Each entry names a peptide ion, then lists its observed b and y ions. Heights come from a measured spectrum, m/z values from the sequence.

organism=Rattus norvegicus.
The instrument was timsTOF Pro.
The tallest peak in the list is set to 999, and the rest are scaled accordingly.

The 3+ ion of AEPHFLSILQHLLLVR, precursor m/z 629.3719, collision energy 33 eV
  298.140	187 (b3)
  387.271	593 (y3)
  435.199	601 (b4)
  439.782	617 (y7++)
  500.355	983 (y4)
  582.267	351 (b5)
  613.440	718 (y5)
  637.338	617 (b11++)
  652.924	765 (y11++)
  693.880	585 (b12++)
  695.351	421 (b6)
  726.458	757 (y12++)
  750.498	999 (y6)
  782.383	304 (b7)
  843.514	671 (y14++)
  878.557	453 (y7)
  895.467	265 (b8)
  991.641	328 (y8)
  1008.551	421 (b9)
  1136.610	336 (b10)

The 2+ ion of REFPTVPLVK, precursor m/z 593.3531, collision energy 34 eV
  246.181	615 (y2)
  286.151	417 (b2)
  456.318	285 (y4)
  555.386	384 (y5)
  631.320	615 (b5)
  730.388	933 (b6)
  753.487	933 (y7)
  900.555	406 (y8)
  940.525	768 (b8)
  1039.594	999 (b9)

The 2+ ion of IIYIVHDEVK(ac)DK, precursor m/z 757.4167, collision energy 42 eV
  227.175	512 (b2)
  262.140	259 (y2)
  390.239	999 (b3)
  432.245	389 (y3)
  503.323	307 (b4)
  531.314	227 (y4)
  602.391	235 (b5)
  660.356	327 (y5)
  739.450	213 (b6)
  775.383	700 (y6)
  854.477	40 (b7)
  912.442	965 (y7)
  983.520	94 (b8)
  1011.511	72 (y8)
  1082.588	104 (b9)
  1124.595	391 (y9)
  1252.694	94 (b10)
  1287.658	183 (y10)
  1367.721	20 (b11)
  1400.742	120 (y11)

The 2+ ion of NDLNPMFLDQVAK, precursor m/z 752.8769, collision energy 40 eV
  218.150	774 (y2)
  230.077	828 (b2)
  343.161	612 (b3)
  445.277	585 (y4)
  457.204	441 (b4)
  554.257	486 (b5)
  560.304	594 (y5)
  673.388	513 (y6)
  820.456	450 (y7)
  945.450	594 (b8)
  951.497	999 (y8)
  1048.550	837 (y9)
  1162.593	387 (y10)
  1358.641	504 (b12)

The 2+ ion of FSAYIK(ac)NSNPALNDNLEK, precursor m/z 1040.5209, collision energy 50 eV
  235.108	389 (b2)
  276.155	319 (y2)
  306.145	342 (b3)
  389.239	469 (y3)
  469.208	488 (b4)
  503.282	277 (y4)
  582.292	713 (b5)
  618.309	502 (y5)
  732.352	994 (y6)
  752.398	586 (b6)
  845.436	314 (y7)
  866.441	403 (b7)
  916.473	263 (y8)
  953.473	267 (b8)
  1013.526	999 (y9)
  1067.516	295 (b9)
  1127.569	178 (y10)
  1164.568	164 (b10)
  1214.601	338 (y11)
  1235.605	258 (b11)
  1328.644	253 (y12)
  1498.750	61 (y13)
  1577.759	47 (b14)
  1611.834	103 (y14)

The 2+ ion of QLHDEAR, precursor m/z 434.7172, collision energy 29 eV
  246.156	199 (y2)
  375.199	240 (y3)
  379.209	223 (b3)
  490.226	999 (y4)
  623.278	124 (b5)
  627.284	333 (y5)
  694.315	130 (b6)
  740.369	340 (y6)

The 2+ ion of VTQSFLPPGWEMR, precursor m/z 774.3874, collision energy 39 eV
  329.182	253 (b3)
  416.214	283 (b4)
  435.202	457 (y3)
  563.282	367 (b5)
  676.366	421 (b6)
  678.303	132 (y5)
  773.419	415 (b7)
  775.356	349 (y6)
  872.408	999 (y7)
  985.492	217 (y8)
  1132.561	343 (y9)
  1219.593	66 (y10)

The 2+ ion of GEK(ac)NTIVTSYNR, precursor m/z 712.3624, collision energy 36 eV
  289.162	337 (y2)
  357.177	476 (b3)
  452.225	228 (y3)
  471.220	181 (b4)
  539.257	358 (y4)
  572.267	232 (b5)
  640.305	999 (y5)
  685.352	287 (b6)
  739.373	480 (y6)
  784.420	148 (b7)
  852.457	447 (y7)
  953.505	447 (y8)
  1067.548	181 (y9)
  1237.654	110 (y10)

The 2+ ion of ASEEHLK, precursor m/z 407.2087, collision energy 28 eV
  260.197	136 (y2)
  288.119	16 (b3)
  397.256	261 (y3)
  417.162	23 (b4)
  526.298	407 (y4)
  554.221	77 (b5)
  655.341	711 (y5)
  667.305	33 (b6)
  742.373	999 (y6)

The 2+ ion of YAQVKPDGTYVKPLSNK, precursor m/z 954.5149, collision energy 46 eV
  348.188	999 (y3)
  363.166	343 (b3)
  462.235	747 (b4)
  558.325	464 (y5)
  590.330	383 (b5)
  686.420	383 (y6)
  785.488	696 (y7)
  802.409	525 (b7)
  1106.620	424 (y10)
  1318.700	252 (y12)
  1350.705	252 (b12)

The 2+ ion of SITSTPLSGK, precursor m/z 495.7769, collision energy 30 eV
  204.134	699 (y2)
  291.166	426 (y3)
  404.250	360 (y4)
  501.303	893 (y5)
  587.304	519 (b6)
  602.351	519 (y6)
  689.383	886 (y7)
  790.430	999 (y8)
  903.515	373 (y9)

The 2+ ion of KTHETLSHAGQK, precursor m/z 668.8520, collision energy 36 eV
  332.193	895 (y3)
  403.230	999 (y4)
  496.251	674 (b4)
  540.289	546 (y5)
  841.453	534 (y8)
  970.495	755 (y9)
  1005.511	116 (b9)
  1062.533	929 (b10)
  1208.602	395 (y11)